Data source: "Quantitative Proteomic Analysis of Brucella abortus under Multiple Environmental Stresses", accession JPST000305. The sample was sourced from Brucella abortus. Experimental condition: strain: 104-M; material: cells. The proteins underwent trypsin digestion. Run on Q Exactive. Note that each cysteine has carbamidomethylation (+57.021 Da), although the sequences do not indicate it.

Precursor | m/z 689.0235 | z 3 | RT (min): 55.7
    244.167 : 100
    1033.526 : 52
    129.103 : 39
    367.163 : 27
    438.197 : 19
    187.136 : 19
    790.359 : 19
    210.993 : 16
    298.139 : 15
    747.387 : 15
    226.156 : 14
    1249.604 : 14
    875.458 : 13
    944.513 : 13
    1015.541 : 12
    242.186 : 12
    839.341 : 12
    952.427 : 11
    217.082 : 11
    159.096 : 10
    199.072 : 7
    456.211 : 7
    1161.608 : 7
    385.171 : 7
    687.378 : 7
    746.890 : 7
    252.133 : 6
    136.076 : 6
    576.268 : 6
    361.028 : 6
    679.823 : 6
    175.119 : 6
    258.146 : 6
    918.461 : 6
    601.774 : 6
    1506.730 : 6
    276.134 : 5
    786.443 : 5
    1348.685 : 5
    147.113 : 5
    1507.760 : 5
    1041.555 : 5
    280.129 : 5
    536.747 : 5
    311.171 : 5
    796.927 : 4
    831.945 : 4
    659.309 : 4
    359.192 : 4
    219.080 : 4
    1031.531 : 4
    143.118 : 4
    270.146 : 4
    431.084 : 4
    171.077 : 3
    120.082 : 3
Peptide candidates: {"ESVSAVSMLKPDSLYVDPK": 0.99}
From protein: MepA, penicillin-insensitive murein endopeptidase (mepA, Q576R8); Position in protein: 183-201; Species: Brucella abortus; Residues the ladder does not order: E1-S2, A5-V6, S7-L9, P11-L14, Y15-V16
Ion assignments: y2 at 244.167 | y9 at 1033.526 | y1-H2O at 129.103 | b3-H2O at 298.139 | y2-H2O at 226.156 | y16++ at 875.458 | int(LK) at 242.186 | b2 at 217.082 | b2-H2O at 199.072 | b5-H2O at 456.211 | y10 at 1161.608 | b4-H2O at 385.171 | y13++ at 746.890 | Imm-Y at 136.076 | int(PDSLY) at 576.268 | int(VSA) at 258.146 | y8-H2O at 918.461 | y1 at 147.113 | y5++ at 311.171 | y15++ at 831.945 | y3 at 359.192 | int(SM) at 219.080